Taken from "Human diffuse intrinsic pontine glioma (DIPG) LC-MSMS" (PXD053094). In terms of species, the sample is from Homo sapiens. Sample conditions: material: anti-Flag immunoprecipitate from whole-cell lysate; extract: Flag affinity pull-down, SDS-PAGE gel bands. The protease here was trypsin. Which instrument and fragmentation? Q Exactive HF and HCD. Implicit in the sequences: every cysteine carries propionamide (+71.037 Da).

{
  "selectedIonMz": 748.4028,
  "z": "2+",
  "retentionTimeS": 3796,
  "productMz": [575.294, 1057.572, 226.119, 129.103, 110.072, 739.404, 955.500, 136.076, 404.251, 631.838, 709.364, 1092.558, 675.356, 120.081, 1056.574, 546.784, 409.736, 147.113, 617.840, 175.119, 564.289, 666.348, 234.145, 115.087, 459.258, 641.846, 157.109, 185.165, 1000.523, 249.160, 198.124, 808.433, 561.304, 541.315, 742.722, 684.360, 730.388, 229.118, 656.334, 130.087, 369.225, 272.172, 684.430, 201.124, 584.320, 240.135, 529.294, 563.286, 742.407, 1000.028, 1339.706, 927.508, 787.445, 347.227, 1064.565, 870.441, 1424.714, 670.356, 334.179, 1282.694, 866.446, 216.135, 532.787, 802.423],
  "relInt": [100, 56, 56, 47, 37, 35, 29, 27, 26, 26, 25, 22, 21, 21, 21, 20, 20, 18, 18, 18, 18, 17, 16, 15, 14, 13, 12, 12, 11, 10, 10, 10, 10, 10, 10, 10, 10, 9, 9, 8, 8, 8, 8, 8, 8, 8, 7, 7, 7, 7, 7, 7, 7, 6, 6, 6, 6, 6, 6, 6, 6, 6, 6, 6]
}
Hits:
#1 RPPSVGDVFHGISK | 99%
Chemical formula: C67H106N20O19 | Monoisotopic mass: 1494.7943 Da | Error: -2.2 ppm | Bond coverage: 8 of 13 | Order taken from the database: P2-D7
Labelled peaks: b11²⁺ = 575.294, y1-H2O = 129.103, imm H = 110.072, precursor-H2O²⁺ = 739.404, b9 = 955.500, y4 = 404.251, b12²⁺ = 631.838, b7 = 709.364, b10 = 1092.558, b13²⁺ = 675.356, imm F = 120.081, b10²⁺ = 546.784, y1 = 147.113, b13-H2O²⁺ = 666.348, y2 = 234.145, b8 = 808.433, y5 = 541.315, y1-NH3 = 130.087, int(IS) = 201.124, y13 = 1339.706, a9 = 927.508, y7 = 787.445, y3 = 347.227, a10 = 1064.565, y13²⁺ = 670.356, y2-H2O = 216.135